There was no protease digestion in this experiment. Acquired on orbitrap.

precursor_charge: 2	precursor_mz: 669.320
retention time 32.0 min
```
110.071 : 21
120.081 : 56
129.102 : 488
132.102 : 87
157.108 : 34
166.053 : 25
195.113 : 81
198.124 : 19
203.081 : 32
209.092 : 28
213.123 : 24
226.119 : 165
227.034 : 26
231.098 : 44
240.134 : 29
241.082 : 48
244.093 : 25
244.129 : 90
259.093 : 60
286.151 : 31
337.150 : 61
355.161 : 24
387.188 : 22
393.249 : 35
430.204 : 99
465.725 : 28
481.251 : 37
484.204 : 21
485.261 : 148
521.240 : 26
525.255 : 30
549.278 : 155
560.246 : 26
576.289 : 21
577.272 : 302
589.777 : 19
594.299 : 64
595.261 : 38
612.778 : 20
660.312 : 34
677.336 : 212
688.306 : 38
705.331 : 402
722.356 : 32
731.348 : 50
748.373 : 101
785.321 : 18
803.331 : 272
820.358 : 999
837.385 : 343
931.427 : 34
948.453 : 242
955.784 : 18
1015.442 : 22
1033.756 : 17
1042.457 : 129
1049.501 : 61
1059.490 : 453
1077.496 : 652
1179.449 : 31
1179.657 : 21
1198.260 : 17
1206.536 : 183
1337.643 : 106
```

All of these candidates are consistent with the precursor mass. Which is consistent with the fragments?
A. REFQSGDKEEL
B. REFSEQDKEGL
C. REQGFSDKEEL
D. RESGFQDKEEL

Chosen: D (RESGFQDKEEL). Matched b and y ions per candidate: 7 for A, 3 for B, 7 for C and 9 for D.

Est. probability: 99%
Peak labels:
132.102,y1
286.151,b2
430.204,b4
577.272,b5
705.331,b6
820.358,b7
948.453,b8
1077.496,b9
1206.536,b10
560.246,b5-NH3
688.306,b6-NH3
803.331,b7-NH3
931.427,b8-NH3
465.725,b8-H2O²⁺
1059.490,b9-H2O
595.261,b10-NH3²⁺
549.278,a5
677.336,a6
1049.501,a9
660.312,parent-H2O²⁺
231.098,internal-EE-CO
241.082,internal-EE-H2O
244.093,internal-QD
244.129,internal-DK
259.093,internal-EE
387.188,internal-KEE
120.081,imm F